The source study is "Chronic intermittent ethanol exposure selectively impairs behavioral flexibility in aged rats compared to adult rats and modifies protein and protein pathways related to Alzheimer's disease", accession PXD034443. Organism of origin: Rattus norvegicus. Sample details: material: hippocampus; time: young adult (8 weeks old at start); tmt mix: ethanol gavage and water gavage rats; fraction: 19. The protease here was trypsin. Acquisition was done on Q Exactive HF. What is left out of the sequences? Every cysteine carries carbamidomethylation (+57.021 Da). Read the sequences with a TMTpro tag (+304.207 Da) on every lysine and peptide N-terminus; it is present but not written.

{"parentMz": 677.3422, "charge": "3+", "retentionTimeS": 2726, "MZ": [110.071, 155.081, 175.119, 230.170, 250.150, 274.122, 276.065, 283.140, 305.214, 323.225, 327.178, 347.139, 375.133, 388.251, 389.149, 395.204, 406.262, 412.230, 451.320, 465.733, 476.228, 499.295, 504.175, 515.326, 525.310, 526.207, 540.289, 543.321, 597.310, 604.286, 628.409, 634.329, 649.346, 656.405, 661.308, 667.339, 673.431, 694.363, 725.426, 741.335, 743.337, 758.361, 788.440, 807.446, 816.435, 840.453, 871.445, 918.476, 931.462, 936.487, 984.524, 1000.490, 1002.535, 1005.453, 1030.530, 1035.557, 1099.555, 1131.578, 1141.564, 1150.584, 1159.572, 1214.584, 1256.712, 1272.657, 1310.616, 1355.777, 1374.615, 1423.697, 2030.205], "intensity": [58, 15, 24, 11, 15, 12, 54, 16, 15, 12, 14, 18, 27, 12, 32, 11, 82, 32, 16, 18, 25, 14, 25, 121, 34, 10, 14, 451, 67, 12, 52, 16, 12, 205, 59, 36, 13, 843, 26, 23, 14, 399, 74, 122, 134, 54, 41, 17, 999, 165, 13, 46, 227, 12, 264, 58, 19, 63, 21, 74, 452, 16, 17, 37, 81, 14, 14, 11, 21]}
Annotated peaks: [(175.12, "y1+"), (476.23, "y4+"), (604.29, "y5+"), (661.31, "y6+"), (758.36, "y7+"), (871.45, "y8+"), (1000.49, "y9+"), (1099.56, "y10+"), (1214.58, "y11+"), (1374.62, "y12+"), (406.26, "b1+"), (543.32, "b2+"), (656.41, "b3+"), (816.44, "b4+"), (931.46, "b5+"), (1030.53, "b6+"), (1159.57, "b7+"), (1272.66, "b8+"), (412.23, "y4-CH4SO+"), (540.29, "y5-CH4SO+"), (597.31, "y6-CH4SO+"), (694.36, "y7-CH4SO+"), (741.34, "y7-NH3+"), (807.45, "y8-CH4SO+"), (936.49, "y9-CH4SO+"), (1035.56, "y10-CH4SO+"), (1150.58, "y11-CH4SO+"), (1310.62, "y12-CH4SO+"), (1423.70, "y13-CH4SO+"), (525.31, "b2-H2O+"), (1141.56, "b7-H2O+"), (515.33, "a2+"), (628.41, "a3+"), (788.44, "a4+"), (1002.54, "a6+"), (1131.58, "a7+"), (155.08, "internal-PG"), (274.12, "internal-LC"), (276.07, "internal-CD"), (283.14, "internal-PGQ"), (375.13, "internal-CDV"), (389.15, "internal-LCD"), (504.18, "internal-CDVE"), (526.21, "internal-HLCD"), (110.07, "immonium H"), (305.21, "tag ion")]
What it could be:
- THLCDVEIPGQGPM[+15.9949]R [confident, 99%]
Formula: C79[13C]7H141N23[15N]2O27S2
Mass error: +0.1 ppm
Share of listed intensity explained: 93%
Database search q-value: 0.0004
Observed mass: 2029.005 Da
Residues the ladder does not order: G12-M14